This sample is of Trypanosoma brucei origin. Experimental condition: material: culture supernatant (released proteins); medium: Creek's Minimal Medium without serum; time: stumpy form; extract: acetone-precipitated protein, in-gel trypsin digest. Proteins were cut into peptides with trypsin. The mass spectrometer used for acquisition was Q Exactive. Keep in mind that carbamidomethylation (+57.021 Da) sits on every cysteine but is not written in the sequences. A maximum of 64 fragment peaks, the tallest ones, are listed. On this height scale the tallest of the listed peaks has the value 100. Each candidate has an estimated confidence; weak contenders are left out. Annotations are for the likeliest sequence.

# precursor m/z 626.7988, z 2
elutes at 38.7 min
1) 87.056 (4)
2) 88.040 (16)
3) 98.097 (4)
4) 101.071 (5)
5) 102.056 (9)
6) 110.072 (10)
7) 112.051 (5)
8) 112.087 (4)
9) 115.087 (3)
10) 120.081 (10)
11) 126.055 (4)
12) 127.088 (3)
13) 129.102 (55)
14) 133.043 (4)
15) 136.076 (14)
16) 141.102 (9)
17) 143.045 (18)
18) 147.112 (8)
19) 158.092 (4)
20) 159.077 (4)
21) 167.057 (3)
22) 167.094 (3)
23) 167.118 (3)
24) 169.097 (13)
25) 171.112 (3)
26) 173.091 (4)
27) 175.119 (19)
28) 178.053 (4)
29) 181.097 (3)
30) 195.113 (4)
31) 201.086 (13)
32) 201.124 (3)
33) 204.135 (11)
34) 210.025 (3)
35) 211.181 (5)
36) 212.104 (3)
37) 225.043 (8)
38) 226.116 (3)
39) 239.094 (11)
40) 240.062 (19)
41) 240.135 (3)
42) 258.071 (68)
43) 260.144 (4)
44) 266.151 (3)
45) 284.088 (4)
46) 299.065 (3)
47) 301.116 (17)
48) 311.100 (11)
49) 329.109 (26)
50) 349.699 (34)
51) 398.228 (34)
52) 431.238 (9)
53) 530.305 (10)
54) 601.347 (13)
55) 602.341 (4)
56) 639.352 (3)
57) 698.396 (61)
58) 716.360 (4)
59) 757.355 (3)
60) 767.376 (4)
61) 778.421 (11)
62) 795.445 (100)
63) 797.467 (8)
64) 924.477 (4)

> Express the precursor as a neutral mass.
In daltons, 1251.583, from (m/z − 1.00728) × 2.

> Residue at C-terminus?
It is arginine (R).

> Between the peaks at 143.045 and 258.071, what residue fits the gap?
Observed 115.026, residue mass 115.027, matched to aspartate (D).

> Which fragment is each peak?
immonium N at 87.056 | immonium D at 88.040 | immonium Q at 101.071 | immonium E at 102.056 | immonium R-NH3 at 112.087 | internal PA-CO at 141.102 | b1 at 143.045 | y1-NH3 at 158.092 | internal PP-CO at 167.118 | internal PA at 169.097 | internal AV at 171.112 | internal AE-CO at 173.091 | y1 at 175.119 | internal PP at 195.113 | internal AE at 201.086 | b2-H2O at 240.062 | b2 at 258.071 | internal PPA at 266.151 | a3 at 301.116 | b3-H2O at 311.100 | b3 at 329.109 | y6 2+ at 349.699 | y7 2+ at 398.228 | y3 at 431.238 | y4 at 530.305 | y5 at 601.347 | y6 at 698.396 | y7-NH3 at 778.421 | y7 at 795.445 | y8 at 924.477

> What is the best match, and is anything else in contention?
[+27.9949]-NDAEPPAVQQR - 85%

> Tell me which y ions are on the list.
y1, y3, y4, y5, y6, y7 and y8.

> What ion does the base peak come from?
The peak at m/z 795.445 is y7: the last 7 residues (PPAVQQR), charge 1+.